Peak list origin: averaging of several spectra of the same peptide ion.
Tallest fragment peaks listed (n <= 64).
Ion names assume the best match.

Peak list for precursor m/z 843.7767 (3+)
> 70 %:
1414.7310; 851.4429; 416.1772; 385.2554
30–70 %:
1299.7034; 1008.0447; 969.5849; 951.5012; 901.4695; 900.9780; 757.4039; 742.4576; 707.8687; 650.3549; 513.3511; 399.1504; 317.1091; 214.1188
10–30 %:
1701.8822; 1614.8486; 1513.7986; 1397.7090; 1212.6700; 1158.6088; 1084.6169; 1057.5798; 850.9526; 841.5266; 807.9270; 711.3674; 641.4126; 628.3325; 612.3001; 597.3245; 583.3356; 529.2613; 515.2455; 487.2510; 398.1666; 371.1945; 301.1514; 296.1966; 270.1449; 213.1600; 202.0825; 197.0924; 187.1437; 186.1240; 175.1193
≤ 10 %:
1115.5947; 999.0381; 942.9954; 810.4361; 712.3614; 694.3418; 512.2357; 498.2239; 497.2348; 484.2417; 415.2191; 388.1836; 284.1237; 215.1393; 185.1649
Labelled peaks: y1 at 175.12 | int(VL-CO) at 185.16 | a2 at 186.12 | int(LT-CO) at 187.14 | b2-NH3 at 197.09 | int(NS) at 202.08 | int(VL) at 213.16 | b2 at 214.12 | int(LT) at 215.14 | b3-NH3 at 284.12 | b3 at 301.15 | int(NSD) at 317.11 | y3 at 385.26 | a4 at 388.18 | b4-H2O at 398.17 | b4-NH3 at 399.15 | int(SDVL) at 415.22 | b4 at 416.18 | a5 at 487.25 | b5-H2O at 497.23 | b5-NH3 at 498.22 | y4 at 513.35 | b5 at 515.25 | b6 at 628.33 | y5 at 641.41 | y11++ at 650.35 | y12++ at 707.87 | b7-H2O at 711.37 | b7-H2O iso1 at 712.36 | y6 at 742.46 | y13++ at 757.40 | y14++ at 807.93 | b8-H2O at 810.44 | y7 at 841.53 | y15++ at 851.44 | y16++ at 900.98 | y16++ iso1 at 901.47 | y17-NH3++ at 943.00 | y17++ at 951.50 | y8 at 969.58 | y18-H2O++ at 999.04 | y18++ at 1008.04 | y19++ at 1057.58 | y9 at 1084.62 | b11 at 1115.59 | y21++ at 1158.61 | y10 at 1212.67 | y11 at 1299.70 | y12-NH3 at 1397.71 | y12 at 1414.73 | y13 at 1513.80 | y14 at 1614.85 | y15 at 1701.88
Peptide candidates:
- VNSDVLTVSTVN(deam)SQDQVTQKPLR (99%)
Mods: deamidation on N12
Elemental formula: C106H181N31O40
Calculated monoisotopic mass: 2528.3082 Da
Bond coverage: 20 of 22
Protein match: DNA-binding protein Fis (fis, P0A6R3)
Residues whose order the peaks leave open: V1-N2, P21-L22

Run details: The sample material stems from Escherichia coli. Acquired with HCD fragmentation.